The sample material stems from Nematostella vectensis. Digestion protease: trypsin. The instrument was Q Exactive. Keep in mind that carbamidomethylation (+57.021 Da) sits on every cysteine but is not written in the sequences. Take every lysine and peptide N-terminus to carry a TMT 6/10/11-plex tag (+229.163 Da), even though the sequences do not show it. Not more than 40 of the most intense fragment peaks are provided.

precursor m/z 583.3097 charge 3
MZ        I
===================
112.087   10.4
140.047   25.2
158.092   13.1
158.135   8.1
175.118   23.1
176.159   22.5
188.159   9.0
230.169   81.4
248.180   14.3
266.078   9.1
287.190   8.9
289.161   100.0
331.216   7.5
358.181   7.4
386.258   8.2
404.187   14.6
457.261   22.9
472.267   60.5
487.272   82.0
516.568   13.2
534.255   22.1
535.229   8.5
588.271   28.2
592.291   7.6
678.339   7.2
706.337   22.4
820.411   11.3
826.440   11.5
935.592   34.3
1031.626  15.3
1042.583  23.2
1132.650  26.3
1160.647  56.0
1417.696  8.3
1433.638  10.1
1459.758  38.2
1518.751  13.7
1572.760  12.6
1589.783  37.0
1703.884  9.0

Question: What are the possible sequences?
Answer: {"TCTNPKPSN(deam)GGR": 0.99}

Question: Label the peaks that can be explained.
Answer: immonium R-NH3 = 112.087, y1-NH3 = 158.092, y1 = 175.118, whole tag = 230.169, y3 = 289.161, b1 = 331.216, y4 = 404.187, y6 = 588.271, b3 = 592.291, a4 = 678.339, b4 = 706.337, y8 = 1042.583, a6 = 1132.650, b6 = 1160.647, y11 = 1417.696, b9 = 1459.758